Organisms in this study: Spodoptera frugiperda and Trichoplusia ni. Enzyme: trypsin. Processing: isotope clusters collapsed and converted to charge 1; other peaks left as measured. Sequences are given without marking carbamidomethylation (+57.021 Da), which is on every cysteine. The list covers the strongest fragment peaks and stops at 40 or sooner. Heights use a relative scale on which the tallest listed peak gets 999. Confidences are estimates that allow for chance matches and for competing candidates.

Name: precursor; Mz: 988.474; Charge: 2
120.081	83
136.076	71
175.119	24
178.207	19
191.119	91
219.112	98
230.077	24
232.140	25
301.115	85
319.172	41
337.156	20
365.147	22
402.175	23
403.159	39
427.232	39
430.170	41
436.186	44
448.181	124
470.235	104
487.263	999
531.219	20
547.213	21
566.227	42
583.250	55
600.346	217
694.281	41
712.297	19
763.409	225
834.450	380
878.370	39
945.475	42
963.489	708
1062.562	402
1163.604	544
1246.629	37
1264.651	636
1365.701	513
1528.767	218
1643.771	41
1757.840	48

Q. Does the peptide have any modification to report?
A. No modification to report.

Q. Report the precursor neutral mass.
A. From (m/z − 1.00728) × 2 we get 1974.933 Da.

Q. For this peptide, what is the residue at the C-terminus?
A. R, that is, arginine.

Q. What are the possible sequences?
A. FAGGDYTTTVEAYIPASGR
ID confidence: 99%
Alternative assignments: none close

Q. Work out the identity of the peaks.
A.
- imm. F, 120.081
- imm. Y, 136.076
- y1+, 175.119
- a2+, 191.119
- b2+, 219.112
- GGD internal, 230.077
- y2+, 232.140
- AGGD internal, 301.115
- y3+, 319.172
- b5-H2O+, 430.170
- b5+, 448.181
- y5-NH3+, 470.235
- y5+, 487.263
- y6+, 600.346
- b7-H2O+, 694.281
- b7+, 712.297
- y7+, 763.409
- y8+, 834.450
- y9-H2O+, 945.475
- y9+, 963.489
- y10+, 1062.562
- y11+, 1163.604
- y12+, 1264.651
- y13+, 1365.701
- y14+, 1528.767
- y17+, 1757.840

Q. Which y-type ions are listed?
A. y1, y2, y3, y5, y6, y7, y8, y9, y10, y11, y12, y13, y14 and y17.